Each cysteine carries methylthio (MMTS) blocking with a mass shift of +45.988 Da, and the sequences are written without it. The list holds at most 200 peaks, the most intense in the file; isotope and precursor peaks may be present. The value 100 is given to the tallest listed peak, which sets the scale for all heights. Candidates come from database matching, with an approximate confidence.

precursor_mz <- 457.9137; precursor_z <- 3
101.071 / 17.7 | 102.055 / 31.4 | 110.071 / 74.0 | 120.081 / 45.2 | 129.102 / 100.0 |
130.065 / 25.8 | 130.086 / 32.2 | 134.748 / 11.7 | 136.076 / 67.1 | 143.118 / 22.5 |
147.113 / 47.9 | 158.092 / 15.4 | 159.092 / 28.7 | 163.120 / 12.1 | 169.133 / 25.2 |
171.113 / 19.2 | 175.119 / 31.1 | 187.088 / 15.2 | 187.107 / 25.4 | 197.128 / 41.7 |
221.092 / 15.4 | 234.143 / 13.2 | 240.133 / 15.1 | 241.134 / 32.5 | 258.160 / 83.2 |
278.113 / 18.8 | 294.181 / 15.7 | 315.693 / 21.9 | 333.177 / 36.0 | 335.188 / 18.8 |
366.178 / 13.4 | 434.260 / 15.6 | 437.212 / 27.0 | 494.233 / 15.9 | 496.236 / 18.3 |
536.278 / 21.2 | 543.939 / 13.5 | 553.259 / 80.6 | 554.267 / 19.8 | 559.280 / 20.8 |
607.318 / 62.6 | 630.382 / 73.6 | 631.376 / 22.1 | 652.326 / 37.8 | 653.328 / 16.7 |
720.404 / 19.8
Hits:
  LDHAVAIVGYGEK (firm, 99%)
Modified residues: none
Monoisotopic mass: 1370.7194 Da
Explained peaks:
102.055,Imm-E
110.071,Imm-H
129.102,y1-H2O+
130.086,y1-NH3+
136.076,Imm-Y
147.113,y1+
278.113,int GYG
333.177,y3+
366.178,b3+
437.212,b4+
496.236,y4+
536.278,b5+
553.259,y5+
554.267,y5+ iso1
607.318,b6+
652.326,y6+
653.328,y6+ iso1
720.404,b7+

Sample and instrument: The sample analysed here came from Diaphorina citri. Whole psyllids cryoground, TCA/acetone precipitation, urea/TEAB resuspension, DTT reduction, MMTS alkylation, trypsin digestion, MCX SPE cleanup; LC-MS/MS on a Q Exactive. Peptides were generated by digestion with trypsin. The instrument used was Q Exactive.